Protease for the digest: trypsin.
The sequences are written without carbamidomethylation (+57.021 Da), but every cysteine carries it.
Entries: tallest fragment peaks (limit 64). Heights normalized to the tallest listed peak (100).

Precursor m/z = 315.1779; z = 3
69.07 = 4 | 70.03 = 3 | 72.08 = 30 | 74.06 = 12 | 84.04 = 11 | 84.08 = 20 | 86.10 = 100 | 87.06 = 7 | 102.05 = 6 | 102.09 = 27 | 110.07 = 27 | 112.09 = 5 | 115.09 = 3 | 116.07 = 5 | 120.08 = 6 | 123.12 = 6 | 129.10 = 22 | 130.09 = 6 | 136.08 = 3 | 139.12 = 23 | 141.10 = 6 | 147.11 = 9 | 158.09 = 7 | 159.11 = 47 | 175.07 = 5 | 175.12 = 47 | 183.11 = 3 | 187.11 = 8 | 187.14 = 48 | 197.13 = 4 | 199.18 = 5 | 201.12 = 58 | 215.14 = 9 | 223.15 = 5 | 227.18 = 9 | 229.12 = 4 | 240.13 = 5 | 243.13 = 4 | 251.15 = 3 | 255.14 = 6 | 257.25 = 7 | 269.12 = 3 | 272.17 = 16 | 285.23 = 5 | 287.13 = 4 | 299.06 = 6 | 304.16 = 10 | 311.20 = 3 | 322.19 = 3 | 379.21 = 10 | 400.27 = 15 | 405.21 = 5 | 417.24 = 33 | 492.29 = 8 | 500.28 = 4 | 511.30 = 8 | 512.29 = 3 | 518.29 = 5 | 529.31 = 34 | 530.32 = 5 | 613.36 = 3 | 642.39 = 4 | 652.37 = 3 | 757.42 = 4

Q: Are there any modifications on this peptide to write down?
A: The answer is no.

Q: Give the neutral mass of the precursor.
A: A neutral mass of 942.512 Da follows from (m/z − 1.00728) × 3.

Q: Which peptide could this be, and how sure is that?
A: SVDIEKPR, 0.99

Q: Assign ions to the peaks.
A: 72.08: immonium V | 84.04: immonium E-H2O | 84.08: immonium K-NH3 | 86.10: immonium L/I | 102.05: immonium E | 112.09: immonium R-NH3 | 158.09: y1-NH3 | 159.11: a2 | 175.12: y1 | 187.11: b2 | 201.12: int. DI-CO | 215.14: int. IE-CO | 229.12: int. DI | 243.13: int. IE | 255.14: y2-NH3 | 272.17: y2 | 379.21: y6²⁺ | 400.27: y3 | 511.30: y4-H2O | 529.31: y4 | 642.39: y5 | 757.42: y6

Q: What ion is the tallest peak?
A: The peak at m/z 86.10 is the ion immonium L/I, which here means the immonium ion of leucine or isoleucine.

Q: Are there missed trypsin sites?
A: None present.

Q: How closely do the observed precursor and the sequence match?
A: Calculated m/z 315.1784 implies an error of -1.7 ppm.